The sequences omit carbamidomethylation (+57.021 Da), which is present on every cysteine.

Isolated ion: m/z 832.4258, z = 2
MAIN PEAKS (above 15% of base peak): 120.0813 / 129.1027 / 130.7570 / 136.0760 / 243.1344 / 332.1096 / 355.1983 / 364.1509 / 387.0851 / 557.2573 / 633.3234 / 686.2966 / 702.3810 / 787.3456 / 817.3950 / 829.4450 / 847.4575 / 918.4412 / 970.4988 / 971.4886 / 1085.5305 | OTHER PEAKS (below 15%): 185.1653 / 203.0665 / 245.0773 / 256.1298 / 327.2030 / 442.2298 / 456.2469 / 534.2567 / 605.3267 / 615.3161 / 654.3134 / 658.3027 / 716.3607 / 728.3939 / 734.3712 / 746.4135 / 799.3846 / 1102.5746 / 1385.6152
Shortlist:
1. FTDLGVLTPSAVSDEL: strong, 90%
Theoretical neutral mass: 1662.8352 Da
Bond coverage: 6 of 15
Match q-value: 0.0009
From protein: Translation initiation factor eIF2B subunit alpha (EIF2B1, Q14232)
Protein positions: 285-300
Observed mass: 1662.837 Da
Order not shown by the fragments: F1-D3, L4-G5, P9-A11, V12-L16
Interpreted peaks:
y8	817.3950
y9	918.4412
b3	364.1509
b5	534.2567
b6	633.3234
b7	746.4135
b8	847.4575
b11	1102.5746
y2-H2O	243.1344
y8-H2O	799.3846
b6-H2O	615.3161
b7-H2O	728.3939
b8-H2O	829.4450
a6	605.3267
int SD	203.0665
int DE	245.0773
int PSA	256.1298
int SDE	332.1096
int PSAV	355.1983
int PSAVS	442.2298
int PSAVSD	557.2573
imm. F	120.0813

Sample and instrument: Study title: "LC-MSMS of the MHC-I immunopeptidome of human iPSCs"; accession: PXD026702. Organism(s): Homo sapiens. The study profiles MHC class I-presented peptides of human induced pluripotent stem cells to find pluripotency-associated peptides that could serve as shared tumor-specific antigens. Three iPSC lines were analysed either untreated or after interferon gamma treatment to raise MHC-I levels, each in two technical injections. Digestion enzyme: none used. The instrument in this experiment was Q Exactive HF.